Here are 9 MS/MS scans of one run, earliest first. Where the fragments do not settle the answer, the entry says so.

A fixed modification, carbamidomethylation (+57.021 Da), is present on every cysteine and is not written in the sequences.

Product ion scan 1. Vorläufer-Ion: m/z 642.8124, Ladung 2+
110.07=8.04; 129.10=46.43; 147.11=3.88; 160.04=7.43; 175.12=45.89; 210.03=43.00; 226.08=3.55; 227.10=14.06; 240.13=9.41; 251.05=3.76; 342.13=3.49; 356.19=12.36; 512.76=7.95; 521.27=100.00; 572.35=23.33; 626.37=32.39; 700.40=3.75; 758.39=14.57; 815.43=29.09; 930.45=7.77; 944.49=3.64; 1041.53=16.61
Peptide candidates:
1. ENPEDQGLQVR [high]
Error: -0.3 ppm | Intensity explained: 57% | Cleavages seen: 6 of 10 | Taxon: Pseudomonas putida | Stretches of unproven order: E1-N2, G7-V10
Fragment matches: {"175.12": "y1", "226.08": "b2-H2O", "227.10": "PE internal", "342.13": "PED internal", "512.76": "y9-NH3++", "521.27": "y9++", "572.35": "y5", "700.40": "y6", "815.43": "y7", "944.49": "y8", "1041.53": "y9"}

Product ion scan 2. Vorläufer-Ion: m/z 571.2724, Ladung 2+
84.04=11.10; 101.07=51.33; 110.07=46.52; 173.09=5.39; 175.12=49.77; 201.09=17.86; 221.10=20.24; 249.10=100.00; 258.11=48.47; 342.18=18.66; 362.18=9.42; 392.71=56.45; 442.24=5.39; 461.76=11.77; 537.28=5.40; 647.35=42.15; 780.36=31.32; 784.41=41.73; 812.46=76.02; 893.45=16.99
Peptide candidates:
1. (pyro)-QHLNESQFR [high]
Error: -0.9 ppm | Intensity explained: 51% | Cleavages seen: 4 of 8 | Taxon: Pseudomonas putida | Stretches of unproven order: Q1-H2, N4-E5, S6-F8
Fragment matches: {"84.04": "a1", "101.07": "immonium Q", "110.07": "immonium H", "175.12": "y1", "221.10": "a2", "249.10": "b2", "362.18": "b3", "537.28": "y4", "780.36": "y6", "893.45": "y7"}

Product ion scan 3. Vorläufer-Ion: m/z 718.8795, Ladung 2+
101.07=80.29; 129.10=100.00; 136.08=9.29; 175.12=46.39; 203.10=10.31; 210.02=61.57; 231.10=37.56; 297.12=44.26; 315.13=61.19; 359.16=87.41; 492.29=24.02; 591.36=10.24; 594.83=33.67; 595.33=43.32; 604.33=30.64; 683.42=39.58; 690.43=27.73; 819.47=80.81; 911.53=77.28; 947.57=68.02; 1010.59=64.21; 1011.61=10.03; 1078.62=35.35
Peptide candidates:
1. TEQMKEVVGFLR [high]
Error: -3.4 ppm | Intensity explained: 54% | Cleavages seen: 8 of 11 | Taxon: Pseudomonas putida | Stretches of unproven order: T1-E2, G9-L11
Fragment matches: {"101.07": "immonium Q", "175.12": "y1", "203.10": "a2", "231.10": "b2", "359.16": "b3", "492.29": "y4", "591.36": "y5", "594.83": "y10-H2O++", "595.33": "y10-NH3++", "690.43": "y6", "819.47": "y7", "947.57": "y8", "1078.62": "y9"}
Further peaks fit a co-eluting peptide: EGQIVEVGQPLLR, 2+, precursor 719.41. Ions: b3 315.13, y6 683.42, y8 911.53, y9 1010.59

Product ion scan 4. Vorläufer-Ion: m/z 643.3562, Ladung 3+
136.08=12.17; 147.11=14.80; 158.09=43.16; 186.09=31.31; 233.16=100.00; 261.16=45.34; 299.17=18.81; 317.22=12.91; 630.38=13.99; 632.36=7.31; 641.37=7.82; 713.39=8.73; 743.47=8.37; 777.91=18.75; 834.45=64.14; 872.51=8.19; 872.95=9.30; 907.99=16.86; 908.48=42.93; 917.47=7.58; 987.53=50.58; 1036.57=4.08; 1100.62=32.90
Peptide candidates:
1. LFIENFKKFEVSDAIK [high]
Error: +0.7 ppm | Intensity explained: 48% | Cleavages seen: 7 of 15 | Taxon: Pseudomonas putida | Stretches of unproven order: N5-K7, K8-E10, V11-I15
Fragment matches: {"147.11": "y1", "233.16": "a2", "261.16": "b2", "632.36": "y6", "713.39": "y12++", "777.91": "y13++", "834.45": "y14++", "907.99": "y15++", "1036.57": "y9"}

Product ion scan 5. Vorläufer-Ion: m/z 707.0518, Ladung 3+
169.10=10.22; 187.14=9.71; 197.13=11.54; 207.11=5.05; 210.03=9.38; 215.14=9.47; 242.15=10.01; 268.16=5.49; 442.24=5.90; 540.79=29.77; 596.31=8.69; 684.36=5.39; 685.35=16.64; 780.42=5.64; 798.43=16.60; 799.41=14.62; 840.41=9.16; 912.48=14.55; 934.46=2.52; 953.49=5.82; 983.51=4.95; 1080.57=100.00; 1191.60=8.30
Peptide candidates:
1. LTAEQAALLQPALDEISAHK [fairly high]
Error: +0.7 ppm | Intensity explained: 90% | Cleavages seen: 9 of 19 | Taxon: Pseudomonas putida | Stretches of unproven order: L1-T2, A3-A7, L9-Q10, E15-I16, S17-K20
Fragment matches: {"169.10": "PA internal", "187.14": "a2", "197.13": "b2-H2O", "215.14": "b2", "242.15": "LQ internal", "268.16": "b3-H2O", "442.24": "y4", "540.79": "y10++", "596.31": "b6-H2O", "684.36": "y6", "685.35": "b7", "780.42": "b8-H2O", "798.43": "b8", "799.41": "y7", "912.48": "y8", "983.51": "y9", "1080.57": "y10", "1191.60": "y11-NH3"}

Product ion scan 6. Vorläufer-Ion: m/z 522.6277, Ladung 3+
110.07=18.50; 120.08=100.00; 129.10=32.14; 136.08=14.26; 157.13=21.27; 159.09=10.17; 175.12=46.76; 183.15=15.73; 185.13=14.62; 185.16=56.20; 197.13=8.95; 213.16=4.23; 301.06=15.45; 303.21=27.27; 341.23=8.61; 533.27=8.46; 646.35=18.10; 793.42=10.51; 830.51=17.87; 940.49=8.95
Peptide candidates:
1. QLLTAVFFLDDKR [low]
2. QLLTAVFFIDDKR [low]
Mass alone cannot separate the I and L versions.
Fragment matches for the leading candidate: {"120.08": "immonium F", "175.12": "y1", "303.21": "y2", "533.27": "y4", "646.35": "y5", "793.42": "y6", "940.49": "y7"}

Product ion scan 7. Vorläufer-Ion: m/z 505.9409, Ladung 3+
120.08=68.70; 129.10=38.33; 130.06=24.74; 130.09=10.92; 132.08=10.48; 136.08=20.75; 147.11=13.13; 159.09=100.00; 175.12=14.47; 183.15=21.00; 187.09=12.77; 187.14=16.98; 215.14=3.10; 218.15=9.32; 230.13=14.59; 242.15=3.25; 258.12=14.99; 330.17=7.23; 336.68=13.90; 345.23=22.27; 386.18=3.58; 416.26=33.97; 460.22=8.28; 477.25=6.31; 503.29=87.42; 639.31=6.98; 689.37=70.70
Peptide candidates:
1. AWQLASAVWSAVAR [high]
Error: +1.0 ppm | Intensity explained: 59% | Cleavages seen: 7 of 13 | Taxon: Pseudomonas putida | Stretches of unproven order: A1-W2, L4-V8, V12-A13
Fragment matches: {"159.09": "immonium W", "175.12": "y1", "230.13": "a2", "242.15": "QL internal", "258.12": "b2", "336.68": "y6-NH3++", "345.23": "y3", "386.18": "b3", "416.26": "y4", "503.29": "y5", "639.31": "b6-H2O", "689.37": "y6"}

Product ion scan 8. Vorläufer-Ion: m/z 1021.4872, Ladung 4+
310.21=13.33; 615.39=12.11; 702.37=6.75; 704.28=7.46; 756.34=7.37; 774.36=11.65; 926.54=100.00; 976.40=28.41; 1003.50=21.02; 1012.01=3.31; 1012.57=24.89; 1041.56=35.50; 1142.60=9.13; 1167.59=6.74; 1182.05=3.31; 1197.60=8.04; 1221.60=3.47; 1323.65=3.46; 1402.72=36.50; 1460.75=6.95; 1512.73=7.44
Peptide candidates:
1. EISLDDTPTDFGGESNAPVLVYDTSGPYTDPDVIIDVR [low]
Fragment matches: {"310.21": "PVL internal", "615.39": "y5", "756.34": "b7-H2O", "774.36": "b7", "926.54": "y8", "1041.56": "y9", "1142.60": "y10", "1167.59": "y21++", "1402.72": "y12"}

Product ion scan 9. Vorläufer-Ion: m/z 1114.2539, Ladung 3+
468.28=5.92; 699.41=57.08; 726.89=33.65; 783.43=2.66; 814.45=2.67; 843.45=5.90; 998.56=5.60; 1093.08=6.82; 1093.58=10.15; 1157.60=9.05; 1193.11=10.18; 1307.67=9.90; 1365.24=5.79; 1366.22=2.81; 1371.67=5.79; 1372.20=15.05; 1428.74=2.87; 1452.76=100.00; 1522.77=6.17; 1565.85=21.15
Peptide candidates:
1. LAISTLEDLAEGSFQTVIPEIDAIDPAKVER [fairly high]
Error: -1.5 ppm | Intensity explained: 87% | Cleavages seen: 10 of 30 | Taxon: Pseudomonas putida | Stretches of unproven order: L1-L6, E7-D8, G12-V17, P19-D22, A23-I24, P26-R31
Fragment matches: {"468.28": "b5-H2O", "699.41": "y6", "726.89": "y13++", "783.43": "y14++", "814.45": "y7", "843.45": "b8", "998.56": "y9", "1093.08": "y20++", "1093.58": "y20++ iso1", "1157.60": "y21++", "1193.11": "y22++", "1371.67": "y25++", "1452.76": "y13", "1565.85": "y14"}

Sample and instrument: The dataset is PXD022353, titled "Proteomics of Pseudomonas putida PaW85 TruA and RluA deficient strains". organism=Pseudomonas putida KT2440. Sample conditions: strain: PaW85 (KT2440 isogenic); material: whole cells; genotype: wild type; medium: M9 glucose + casamino acids; time: mid-log phase. The digesting enzyme was trypsin. Which instrument? LTQ Orbitrap XL.